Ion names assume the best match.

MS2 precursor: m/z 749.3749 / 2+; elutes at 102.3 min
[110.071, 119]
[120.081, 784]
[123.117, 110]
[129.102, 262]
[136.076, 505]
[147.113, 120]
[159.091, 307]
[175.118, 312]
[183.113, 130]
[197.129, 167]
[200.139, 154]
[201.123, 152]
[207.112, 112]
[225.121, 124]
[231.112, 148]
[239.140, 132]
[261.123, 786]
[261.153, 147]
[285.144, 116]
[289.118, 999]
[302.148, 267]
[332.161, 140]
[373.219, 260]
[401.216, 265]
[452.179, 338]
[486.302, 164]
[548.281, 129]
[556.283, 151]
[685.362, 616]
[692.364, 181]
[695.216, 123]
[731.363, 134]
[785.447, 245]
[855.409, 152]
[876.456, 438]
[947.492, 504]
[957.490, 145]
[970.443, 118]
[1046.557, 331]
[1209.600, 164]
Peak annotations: y1 +R (175.118), y3 +PT (373.219), y4 +L (486.302), y7 +FQD (876.456), y8 +A (947.492), y9 +V (1046.557), b2 +[Delta:H(2)C(2)]-DF (289.118), b3 +Y (452.179), a2 (261.123), Imm-F (120.081), Imm-Y (136.076)
Likeliest peptide: [Delta:H(2)C(2)]-DFYVAFQDLPTR
P(correct): 0.70
Could also be: anything else (0.30)

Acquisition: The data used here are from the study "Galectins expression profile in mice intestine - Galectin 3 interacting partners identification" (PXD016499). Derived from Mus musculus. Conditions of this sample: strain: C57BL/6; material: jejunum enterocytes. The peptides result from digestion with trypsin. Fragmentation: HCD.